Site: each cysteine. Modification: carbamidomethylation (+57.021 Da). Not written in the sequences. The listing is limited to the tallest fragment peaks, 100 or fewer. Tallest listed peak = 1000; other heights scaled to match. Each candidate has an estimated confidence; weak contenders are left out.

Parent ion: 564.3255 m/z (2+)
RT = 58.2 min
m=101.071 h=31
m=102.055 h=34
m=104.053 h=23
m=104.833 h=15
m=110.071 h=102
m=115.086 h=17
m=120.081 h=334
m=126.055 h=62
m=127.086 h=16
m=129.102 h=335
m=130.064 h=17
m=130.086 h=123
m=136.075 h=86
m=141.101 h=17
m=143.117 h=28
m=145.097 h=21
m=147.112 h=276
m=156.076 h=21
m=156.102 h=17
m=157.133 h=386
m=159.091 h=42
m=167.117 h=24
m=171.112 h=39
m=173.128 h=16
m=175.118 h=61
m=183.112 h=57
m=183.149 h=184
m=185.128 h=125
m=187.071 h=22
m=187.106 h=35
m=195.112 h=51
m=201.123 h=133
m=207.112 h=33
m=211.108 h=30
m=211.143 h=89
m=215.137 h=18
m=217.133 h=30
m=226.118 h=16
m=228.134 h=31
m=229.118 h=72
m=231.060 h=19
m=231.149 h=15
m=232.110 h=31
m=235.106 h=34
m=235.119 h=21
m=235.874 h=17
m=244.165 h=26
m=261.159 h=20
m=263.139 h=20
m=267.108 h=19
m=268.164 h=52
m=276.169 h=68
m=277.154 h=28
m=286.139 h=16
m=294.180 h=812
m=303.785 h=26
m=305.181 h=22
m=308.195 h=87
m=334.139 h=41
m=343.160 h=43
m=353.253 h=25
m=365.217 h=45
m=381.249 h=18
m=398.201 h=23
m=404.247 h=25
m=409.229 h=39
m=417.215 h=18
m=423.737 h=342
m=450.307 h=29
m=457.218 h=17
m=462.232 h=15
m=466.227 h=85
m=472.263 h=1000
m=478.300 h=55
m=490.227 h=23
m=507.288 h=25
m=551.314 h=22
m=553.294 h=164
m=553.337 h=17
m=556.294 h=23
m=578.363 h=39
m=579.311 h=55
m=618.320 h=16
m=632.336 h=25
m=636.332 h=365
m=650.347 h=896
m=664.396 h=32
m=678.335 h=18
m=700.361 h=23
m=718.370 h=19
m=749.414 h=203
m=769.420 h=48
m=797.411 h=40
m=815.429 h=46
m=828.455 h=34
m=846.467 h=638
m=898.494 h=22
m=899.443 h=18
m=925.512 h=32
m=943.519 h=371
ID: ALPPIGLGDFK
Posterior probability: 99%
Also possible: none in contention
PTMs: none
Elemental formula: C54H86N12O14
Calculated monoisotopic mass: 1126.6386 Da
Matched intensity: 69%
Bonds covered: 8 of 10
Measured neutral mass: 1126.636 Da
Termini: one end was not made by the enzyme
Peak annotations:
F immonium: 120.08
y1-H2O+: 129.10
y1-NH3+: 130.09
int IG-CO: 143.12
y1+: 147.11
a2+: 157.13
b2-H2O+: 167.12
int IG: 171.11
int LP-CO: 183.15
b2+: 185.13
int PP: 195.11
int LP: 211.14
int GLG: 228.13
int PIG: 268.16
y2-H2O+: 276.17
y2-NH3+: 277.15
int LGD: 286.14
y2+: 294.18
int LPP: 308.20
int GLGD: 343.16
int PPIG: 365.22
int PIGL: 381.25
y8++: 423.74
y4+: 466.23
y9++: 472.26
int PPIGL: 478.30
int PIGLGD: 553.29
y5+: 579.31
y6-H2O+: 618.32
y6+: 636.33
y7+: 749.41
y8-H2O+: 828.46
y8+: 846.47
y9-H2O+: 925.51
y9+: 943.52

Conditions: This one is from Actinia fragacea. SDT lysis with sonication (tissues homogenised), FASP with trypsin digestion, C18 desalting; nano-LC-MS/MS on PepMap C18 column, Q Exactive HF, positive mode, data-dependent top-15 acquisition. Conditions of this sample: extract: SDT buffer protein extract, trypsin digest. Enzymatic digestion was performed using trypsin. Instrument = Q Exactive HF; fragmentation = HCD.